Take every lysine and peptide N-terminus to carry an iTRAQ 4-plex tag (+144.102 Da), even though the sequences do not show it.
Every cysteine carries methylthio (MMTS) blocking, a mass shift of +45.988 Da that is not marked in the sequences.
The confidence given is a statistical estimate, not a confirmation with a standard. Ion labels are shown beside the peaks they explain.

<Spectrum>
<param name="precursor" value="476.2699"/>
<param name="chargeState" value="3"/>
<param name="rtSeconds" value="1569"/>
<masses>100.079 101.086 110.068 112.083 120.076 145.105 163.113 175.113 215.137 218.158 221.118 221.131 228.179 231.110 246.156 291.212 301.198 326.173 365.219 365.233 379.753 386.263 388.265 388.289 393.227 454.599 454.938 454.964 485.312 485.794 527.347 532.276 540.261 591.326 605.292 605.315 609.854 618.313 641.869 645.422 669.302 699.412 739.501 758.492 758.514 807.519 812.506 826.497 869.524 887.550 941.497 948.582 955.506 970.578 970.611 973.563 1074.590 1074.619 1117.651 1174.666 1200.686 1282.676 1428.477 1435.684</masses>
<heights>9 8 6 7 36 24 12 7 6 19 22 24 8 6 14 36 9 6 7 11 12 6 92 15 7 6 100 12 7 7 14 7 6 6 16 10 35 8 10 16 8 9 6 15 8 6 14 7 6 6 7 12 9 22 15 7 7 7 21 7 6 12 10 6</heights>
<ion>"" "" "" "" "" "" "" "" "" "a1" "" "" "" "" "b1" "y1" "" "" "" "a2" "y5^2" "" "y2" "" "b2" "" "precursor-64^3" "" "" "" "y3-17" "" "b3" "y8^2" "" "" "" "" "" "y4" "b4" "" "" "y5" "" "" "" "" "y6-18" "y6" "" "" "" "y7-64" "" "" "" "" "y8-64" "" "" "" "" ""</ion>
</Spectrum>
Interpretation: TFM(ox)ELTRPK - secure
Modified residues: oxidation on M3; Elemental formula: C58[13C]6H107N15[15N]2O17S; Theoretical neutral mass: 1425.7894 Da; Mass error: -1.0 ppm; Bond coverage: 7 of 8; Order taken from the database: T6-R7

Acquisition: Organism(s): Arabidopsis thaliana. Root membrane proteins were digested with trypsin, labelled with iTRAQ 4-plex and fractionated by SCX. LC-MS/MS ran on a Waters Q-TOF Premier (replicate 1) or an AB SCIEX TripleTOF 5600 (replicates 2 and 3). Sample details: material: root; fraction: SCX fraction 48. Digestion was done with trypsin. The instrument used was TripleTOF 5600.